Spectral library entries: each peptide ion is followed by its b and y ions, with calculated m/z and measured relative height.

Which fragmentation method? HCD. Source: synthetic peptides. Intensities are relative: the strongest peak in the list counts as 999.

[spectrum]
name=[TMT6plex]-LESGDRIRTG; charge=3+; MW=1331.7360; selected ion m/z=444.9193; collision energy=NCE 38
(177.087 250) y2
(301.690 999) y5(2+)
(333.188 390) y3
(343.254 929) b1
(431.230 839) y8(2+)
(444.243 330) b6(2+)
(446.272 559) y4
(472.297 979) b2
(495.752 170) y9(2+)
(559.329 250) b3
(616.350 190) b4
(731.377 410) b5

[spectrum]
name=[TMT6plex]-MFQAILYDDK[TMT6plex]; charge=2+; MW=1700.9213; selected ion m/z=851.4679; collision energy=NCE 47
(361.211 999) b1
(376.276 549) y1
(491.303 220) y2
(508.279 519) b2
(606.330 80) y3
(636.338 799) b3
(707.375 400) b4
(769.393 60) y4
(820.459 90) b5
(882.477 30) y5
(933.543 10) b6
(995.561 10) y6

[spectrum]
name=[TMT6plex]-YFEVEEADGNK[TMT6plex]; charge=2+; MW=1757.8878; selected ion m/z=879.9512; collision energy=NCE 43
(376.276 350) y1
(393.234 999) b1
(490.319 100) y2
(540.302 450) b2
(547.340 609) y3
(662.367 90) y4
(669.345 839) b3
(733.404 90) y5
(768.413 200) b4
(862.447 50) y6
(897.456 180) b5
(991.489 40) y7
(1026.498 90) b6
(1090.558 20) y8
(1097.535 20) b7
(1212.562 40) b8
(1269.584 10) b9
(1366.669 10) y10

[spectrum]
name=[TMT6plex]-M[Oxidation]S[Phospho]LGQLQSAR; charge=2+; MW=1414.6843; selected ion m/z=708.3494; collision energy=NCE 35
(175.119 999) y1
(246.156 200) y2
(333.188 290) y3
(377.206 220) b1
(461.247 210) y4
(544.204 30) b2
(574.331 240) y5
(702.389 120) y6
(714.310 30) b4
(759.411 400) y7
(842.368 70) b5
(872.495 440) y8
(1039.493 40) y9

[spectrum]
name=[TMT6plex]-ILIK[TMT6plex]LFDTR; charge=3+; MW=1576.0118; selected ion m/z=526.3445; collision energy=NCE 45
(175.119 210) y1
(276.167 999) y2
(343.254 190) b1
(391.194 10) y3
(456.338 210) b2
(463.844 150) b4(2+)
(520.386 50) b5(2+)
(538.262 10) y4
(569.422 90) b3
(593.920 20) b6(2+)
(617.890 20) y8(2+)
(651.346 10) y5
(651.433 70) b7(2+)

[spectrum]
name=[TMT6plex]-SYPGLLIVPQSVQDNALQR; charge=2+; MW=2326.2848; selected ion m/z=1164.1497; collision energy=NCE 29
(175.119 50) y1
(303.178 20) y2
(317.202 150) b1
(416.262 10) y3
(480.266 470) b2
(487.299 30) y4
(577.318 20) b3
(601.342 300) y5
(634.340 50) b4
(716.369 20) y6
(747.424 190) b5
(844.427 30) y7
(860.508 270) b6
(924.521 50) y17(2+)
(943.496 20) y8
(973.592 400) b7
(1006.052 40) y18(2+)
(1030.528 50) y9
(1072.660 739) b8
(1158.586 20) y10
(1255.639 999) y11
(1297.772 20) b10
(1354.707 300) y12
(1384.804 10) b11
(1467.791 180) y13
(1580.875 130) y14
(1611.931 10) b13
(1693.960 20) y15
(1726.958 70) b14
(1750.981 30) y16
(1841.001 10) b15
(1848.034 290) y17